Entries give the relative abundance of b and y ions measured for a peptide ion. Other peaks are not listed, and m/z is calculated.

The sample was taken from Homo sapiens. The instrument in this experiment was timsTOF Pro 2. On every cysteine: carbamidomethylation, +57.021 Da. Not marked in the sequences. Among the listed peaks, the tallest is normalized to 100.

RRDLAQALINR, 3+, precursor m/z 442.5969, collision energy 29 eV
289.162: 39 = y2
306.682: 43 = b5²⁺
357.716: 56 = y6²⁺
370.712: 33 = b6²⁺
393.235: 76 = y7²⁺
402.246: 24 = y3
406.230: 78 = b7²⁺
449.777: 34 = y8²⁺
462.772: 45 = b8²⁺
515.330: 70 = y4
519.314: 19 = b9²⁺
541.320: 10 = b4
585.341: 47 = y10²⁺
586.367: 100 = y5
612.358: 40 = b5
714.426: 51 = y6
740.416: 11 = b6
785.463: 76 = y7
898.547: 20 = y8
1013.574: 24 = y9

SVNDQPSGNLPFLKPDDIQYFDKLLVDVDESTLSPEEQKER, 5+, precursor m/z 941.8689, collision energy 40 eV
301.151: 35 = b3
345.182: 54 = y5²⁺
416.178: 54 = b4
432.257: 13 = y3
458.230: 55 = y7²⁺
501.746: 95 = y8²⁺
544.236: 28 = b5
558.288: 13 = y9²⁺
560.315: 53 = y4
608.812: 48 = y10²⁺
641.289: 12 = b6
689.358: 12 = y5
716.849: 34 = y12²⁺
774.363: 14 = y13²⁺
818.400: 35 = y6
823.897: 33 = y14²⁺
855.428: 61 = b16²⁺
881.411: 69 = y15²⁺
899.385: 62 = b9
915.453: 100 = y7
930.945: 61 = y16²⁺
987.487: 27 = y17²⁺
1002.485: 26 = y8
1033.513: 52 = b19²⁺
1044.029: 29 = y18²⁺
1108.076: 72 = y19²⁺
1115.569: 31 = y9
1165.590: 29 = y20²⁺
1216.617: 15 = y10
1239.124: 13 = y21²⁺
1303.649: 34 = y11
1310.140: 28 = b23²⁺
1320.656: 54 = y22²⁺
1432.691: 28 = y12
1441.227: 31 = y24²⁺
1498.740: 13 = y25²⁺
1604.780: 12 = y27²⁺

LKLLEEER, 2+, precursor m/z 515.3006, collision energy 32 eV
242.186: 69 = b2
304.162: 85 = y2
355.270: 62 = b3
433.204: 21 = y3
468.354: 11 = b4
562.247: 43 = y4
675.331: 100 = y5
788.415: 97 = y6
916.510: 52 = y7

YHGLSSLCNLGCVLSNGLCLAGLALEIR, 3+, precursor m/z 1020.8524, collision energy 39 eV
288.203: 11 = y2
417.246: 13 = y3
530.330: 60 = y4
558.316: 11 = y10²⁺
573.274: 100 = b10²⁺
601.367: 65 = y5
681.800: 54 = b12²⁺
714.451: 24 = y6
743.906: 12 = y14²⁺
758.383: 24 = b7
771.472: 25 = y7
800.448: 14 = y15²⁺
842.509: 48 = y8
916.925: 23 = b17²⁺
918.414: 23 = b8
955.594: 26 = y9
1115.624: 53 = y10
1145.542: 45 = b10
1152.087: 23 = y21²⁺
1202.562: 23 = b11
1362.593: 25 = b12
1399.773: 49 = y13

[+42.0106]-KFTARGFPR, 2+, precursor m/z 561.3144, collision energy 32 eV
419.229: 98 = b3
419.240: 43 = y3
476.262: 43 = y4
703.389: 37 = b6
703.400: 35 = y6
804.448: 35 = y7
951.516: 100 = y8

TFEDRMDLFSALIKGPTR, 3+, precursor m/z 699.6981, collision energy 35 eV
279.672: 65 = y5²⁺
336.214: 32 = y6²⁺
373.219: 9 = y3
378.166: 24 = b3
392.756: 53 = y7²⁺
430.241: 55 = y4
448.184: 19 = b7²⁺
471.790: 33 = y9²⁺
493.193: 79 = b4
504.726: 21 = b8²⁺
545.324: 56 = y10²⁺
558.336: 100 = y5
601.866: 20 = y11²⁺
621.777: 47 = b10²⁺
657.295: 69 = b11²⁺
671.420: 74 = y6
784.504: 18 = y7
855.541: 21 = y8
895.361: 9 = b7
924.985: 77 = y16²⁺
942.573: 54 = y9
1008.445: 32 = b8
1089.641: 48 = y10
1155.514: 8 = b9
1242.546: 17 = b10
1313.583: 58 = b11
1426.667: 9 = b12
1539.751: 18 = b13

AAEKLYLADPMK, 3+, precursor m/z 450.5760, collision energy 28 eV
278.153: 48 = y2
375.206: 46 = y3
419.212: 60 = y7²⁺
490.233: 86 = y4
513.303: 42 = b5
561.270: 100 = y5
674.354: 86 = y6
837.417: 52 = y7

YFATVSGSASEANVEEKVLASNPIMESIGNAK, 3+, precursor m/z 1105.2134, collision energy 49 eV
311.139: 100 = b2
382.176: 41 = b3
483.224: 75 = b4
530.279: 17 = y10²⁺
582.292: 67 = b5
589.330: 73 = y6
726.346: 39 = b7
849.413: 17 = y8
1015.035: 31 = y19²⁺
1027.507: 38 = b20²⁺
1059.550: 23 = y10
1173.593: 61 = y11
1215.613: 56 = y23²⁺
1251.131: 17 = y24²⁺
1260.625: 67 = y12
1285.570: 59 = b13
1323.158: 81 = y26²⁺
1331.662: 20 = y13
1366.674: 33 = y27²⁺
1384.638: 80 = b14
1416.208: 39 = y28²⁺
1466.732: 38 = y29²⁺
1502.251: 44 = y30²⁺

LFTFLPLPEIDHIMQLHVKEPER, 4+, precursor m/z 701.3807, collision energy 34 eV
261.160: 61 = b2
362.207: 63 = b3
401.214: 33 = y3
447.743: 39 = y7²⁺
504.285: 62 = y8²⁺
509.276: 58 = b4
530.257: 13 = y4
622.360: 32 = b5
633.835: 43 = y10²⁺
658.352: 100 = y5
690.377: 61 = y11²⁺
757.420: 37 = y6
758.906: 80 = y12²⁺
816.420: 33 = y13²⁺
832.497: 33 = b7
872.962: 30 = y14²⁺
894.479: 13 = y7
898.476: 16 = b15²⁺
986.009: 95 = y16²⁺
1007.563: 16 = y8
1091.078: 75 = y18²⁺
1221.154: 13 = y20²⁺
1266.662: 13 = y10
1516.805: 64 = y12
1631.832: 46 = y13